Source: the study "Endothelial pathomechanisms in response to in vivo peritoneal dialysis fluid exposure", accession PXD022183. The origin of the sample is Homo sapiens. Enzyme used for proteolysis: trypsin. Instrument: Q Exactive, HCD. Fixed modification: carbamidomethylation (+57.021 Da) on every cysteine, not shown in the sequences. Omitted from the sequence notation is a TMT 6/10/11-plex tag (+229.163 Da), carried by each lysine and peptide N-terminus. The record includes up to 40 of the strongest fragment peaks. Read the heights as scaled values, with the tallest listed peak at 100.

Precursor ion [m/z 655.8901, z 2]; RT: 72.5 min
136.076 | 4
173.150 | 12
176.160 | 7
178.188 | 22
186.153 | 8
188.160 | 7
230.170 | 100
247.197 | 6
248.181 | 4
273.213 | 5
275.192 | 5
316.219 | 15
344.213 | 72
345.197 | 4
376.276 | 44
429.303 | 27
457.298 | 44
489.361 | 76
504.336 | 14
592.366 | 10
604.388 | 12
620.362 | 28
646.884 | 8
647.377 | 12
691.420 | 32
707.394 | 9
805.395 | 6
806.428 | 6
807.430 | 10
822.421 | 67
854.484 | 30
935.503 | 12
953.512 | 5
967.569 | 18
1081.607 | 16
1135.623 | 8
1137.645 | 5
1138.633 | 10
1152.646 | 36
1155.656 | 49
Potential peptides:
1. NLYSDLK [very high]
Mods: only the fixed ones; Calculated mass: 1309.7647 Da; Error: +0.7 ppm; Protein match: All-trans-retinol 13,14-reductase (RETSAT, Q6NUM9); Location: 591-597; Organism: Homo sapiens; Order not shown by the fragments: none
Annotation:
136.076 | 4 [imm(Y)]
173.150 | 12 [?]
176.160 | 7 [?]
178.188 | 22 [?]
186.153 | 8 [?]
188.160 | 7 [?]
230.170 | 100 [whole tag]
247.197 | 6 [?]
248.181 | 4 [?]
273.213 | 5 [?]
275.192 | 5 [?]
316.219 | 15 [a_1]
344.213 | 72 [b_1]
345.197 | 4 [?]
376.276 | 44 [y_1]
429.303 | 27 [a_2]
457.298 | 44 [b_2]
489.361 | 76 [y_2]
504.336 | 14 [?]
592.366 | 10 [a_3]
604.388 | 12 [y_3]
620.362 | 28 [b_3]
646.884 | 8 [prec-H2O^2]
647.377 | 12 [prec-NH3^2]
691.420 | 32 [y_4]
707.394 | 9 [b_4]
805.395 | 6 [b_5-NH3]
806.428 | 6 [?]
807.430 | 10 [?]
822.421 | 67 [b_5]
854.484 | 30 [y_5]
935.503 | 12 [b_6]
953.512 | 5 [?]
967.569 | 18 [y_6]
1081.607 | 16 [?]
1135.623 | 8 [?]
1137.645 | 5 [?]
1138.633 | 10 [?]
1152.646 | 36 [?]
1155.656 | 49 [?]